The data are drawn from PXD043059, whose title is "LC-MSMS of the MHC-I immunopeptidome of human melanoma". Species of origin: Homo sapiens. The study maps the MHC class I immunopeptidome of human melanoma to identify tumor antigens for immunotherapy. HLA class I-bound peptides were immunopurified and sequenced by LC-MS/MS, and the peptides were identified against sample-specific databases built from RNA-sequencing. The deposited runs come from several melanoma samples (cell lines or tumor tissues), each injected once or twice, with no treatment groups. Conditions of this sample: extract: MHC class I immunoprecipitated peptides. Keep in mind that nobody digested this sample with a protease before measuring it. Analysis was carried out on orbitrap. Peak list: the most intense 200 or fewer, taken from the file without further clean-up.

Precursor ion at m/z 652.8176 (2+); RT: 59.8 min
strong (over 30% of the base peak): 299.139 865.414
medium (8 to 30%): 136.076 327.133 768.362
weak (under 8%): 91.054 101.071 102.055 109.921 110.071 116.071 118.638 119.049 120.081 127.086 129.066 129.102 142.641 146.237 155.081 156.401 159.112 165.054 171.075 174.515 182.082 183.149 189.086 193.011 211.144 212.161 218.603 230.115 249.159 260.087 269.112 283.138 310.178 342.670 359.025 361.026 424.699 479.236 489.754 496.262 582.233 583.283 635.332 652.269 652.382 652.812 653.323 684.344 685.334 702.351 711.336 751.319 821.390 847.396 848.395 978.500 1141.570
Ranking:
1) YYIPGQGRSTY [0.99]
PTMs: none; Precursor mass error: +0.7 ppm; Share of listed intensity explained: 88%; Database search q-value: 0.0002; Species: Homo sapiens
Labelled peaks: 101.071 Q immonium, 127.086 int PG-CO, 136.076 Y immonium, 155.081 int PG, 171.075 int ST-H2O, 182.082 y1, 183.149 int IP-CO, 189.086 int ST, 211.144 int IP, 283.138 y5-H2O++, 299.139 a2, 327.133 b2, 424.699 y8-NH3++, 489.754 y9++, 496.262 int PGQGR, 583.283 y5, 652.812 precursor++, 711.336 y6, 768.362 y7, 848.395 y8-NH3, 865.414 y8, 978.500 y9, 1141.570 y10